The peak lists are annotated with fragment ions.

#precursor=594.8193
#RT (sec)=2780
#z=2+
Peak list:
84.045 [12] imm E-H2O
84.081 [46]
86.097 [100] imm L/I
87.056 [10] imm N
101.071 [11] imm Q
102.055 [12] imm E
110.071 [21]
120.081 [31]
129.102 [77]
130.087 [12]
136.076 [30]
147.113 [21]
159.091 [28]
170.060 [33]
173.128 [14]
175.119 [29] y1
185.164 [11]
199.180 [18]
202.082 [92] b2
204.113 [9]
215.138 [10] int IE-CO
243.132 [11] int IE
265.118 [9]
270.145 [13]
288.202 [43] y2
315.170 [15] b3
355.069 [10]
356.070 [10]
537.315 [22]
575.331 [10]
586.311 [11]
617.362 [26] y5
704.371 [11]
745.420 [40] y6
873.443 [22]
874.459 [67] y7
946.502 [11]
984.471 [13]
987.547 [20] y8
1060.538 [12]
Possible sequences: {"SNIEQSIEIR": "90%"}
Mods: none; Monoisotopic mass: 1187.6146 Da; Precursor error: +7.9 ppm; Share of listed intensity explained: 50%; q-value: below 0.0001; Protein match: N-acetyl-D-glucosamine kinase (100122843, A0A7M7LJR5); Position in protein: 393-402; Protein's organism: Nasonia vitripennis; Precursor neutral mass: 1187.624 Da; Residues whose order the peaks leave open: S1-N2, S6-E8

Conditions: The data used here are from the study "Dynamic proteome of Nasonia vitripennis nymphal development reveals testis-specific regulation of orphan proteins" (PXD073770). Sample: Nasonia vitripennis. Cleavage enzyme: trypsin. Data acquired on Q Exactive HF.